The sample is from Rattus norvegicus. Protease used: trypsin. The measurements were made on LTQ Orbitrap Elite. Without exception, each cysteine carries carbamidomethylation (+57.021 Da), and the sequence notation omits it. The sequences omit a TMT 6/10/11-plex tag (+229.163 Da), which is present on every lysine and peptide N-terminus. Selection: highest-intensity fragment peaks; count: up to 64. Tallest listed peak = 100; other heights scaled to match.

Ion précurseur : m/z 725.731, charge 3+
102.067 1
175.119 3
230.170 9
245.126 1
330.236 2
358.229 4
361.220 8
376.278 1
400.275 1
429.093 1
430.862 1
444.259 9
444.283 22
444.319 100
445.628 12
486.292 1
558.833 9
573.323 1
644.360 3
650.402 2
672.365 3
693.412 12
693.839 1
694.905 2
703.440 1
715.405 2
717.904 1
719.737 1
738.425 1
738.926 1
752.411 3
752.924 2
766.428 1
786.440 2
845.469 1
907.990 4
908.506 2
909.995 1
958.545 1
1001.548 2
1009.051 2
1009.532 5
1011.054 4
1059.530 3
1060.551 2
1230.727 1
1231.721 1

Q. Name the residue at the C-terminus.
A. R, that is, arginine.

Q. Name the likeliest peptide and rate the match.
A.
1. QQSAAASADSKPVDVSR - 99%

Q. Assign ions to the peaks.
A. 175.119 y1, 230.170 intact tag, 245.126 y2-NH3, 330.236 a1, 358.229 b1, 361.220 y3, 486.292 b2, 558.833 y8^2+, 573.323 b3, 644.360 b4, 672.365 y6, 715.405 b5, 719.737 precursor-H2O^3+, 752.411 b11^2+, 766.428 y13^2+, 786.440 b6, 845.469 y15^2+, 907.990 b14^2+, 1059.530 b9

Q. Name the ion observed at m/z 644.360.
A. The m/z 644.360 peak is b4, meaning the first 4 residues (QQSA), charge 1+.

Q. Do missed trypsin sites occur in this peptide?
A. None were missed.

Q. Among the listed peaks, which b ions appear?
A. b1, b2, b3, b4, b5, b6, b9, b11 and b14.

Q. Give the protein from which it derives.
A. Aminoacyl tRNA synthetase complex-interacting multifunctional protein 1 (Aimp1, Q4G079), residues 147 to 163.